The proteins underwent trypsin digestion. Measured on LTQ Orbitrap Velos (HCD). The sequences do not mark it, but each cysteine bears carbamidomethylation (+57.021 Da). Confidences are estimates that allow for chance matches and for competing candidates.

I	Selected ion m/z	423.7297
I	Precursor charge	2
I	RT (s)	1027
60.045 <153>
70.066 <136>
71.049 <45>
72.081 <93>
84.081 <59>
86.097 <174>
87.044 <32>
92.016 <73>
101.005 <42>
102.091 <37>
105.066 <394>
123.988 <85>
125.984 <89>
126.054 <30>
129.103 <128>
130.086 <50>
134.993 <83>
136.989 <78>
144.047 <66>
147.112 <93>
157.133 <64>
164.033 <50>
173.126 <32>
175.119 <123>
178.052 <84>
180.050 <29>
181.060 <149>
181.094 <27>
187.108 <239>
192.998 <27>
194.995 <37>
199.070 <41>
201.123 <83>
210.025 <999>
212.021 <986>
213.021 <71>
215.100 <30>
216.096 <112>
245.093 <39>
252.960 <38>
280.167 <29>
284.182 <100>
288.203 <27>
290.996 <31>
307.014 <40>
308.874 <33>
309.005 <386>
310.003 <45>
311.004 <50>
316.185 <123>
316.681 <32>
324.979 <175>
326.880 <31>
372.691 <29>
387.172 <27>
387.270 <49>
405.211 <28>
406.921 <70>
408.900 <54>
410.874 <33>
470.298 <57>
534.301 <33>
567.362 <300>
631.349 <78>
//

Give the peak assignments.
a1 (60.05), imm(P) (70.07), imm(V) (72.08), imm(L/I) (86.10), y1 (175.12), b2-NH3 (199.07), b2 (216.10), y5-CH4SO++ (284.18), y2 (288.20), y5++ (316.19), y3 (387.27), y4 (534.30), y5-CH4SO (567.36), y5 (631.35)

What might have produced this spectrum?
SQPM[+15.9949]VLR (very strong, 99%)

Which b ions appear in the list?
b2.

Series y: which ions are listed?
y1, y2, y3, y4 and y5.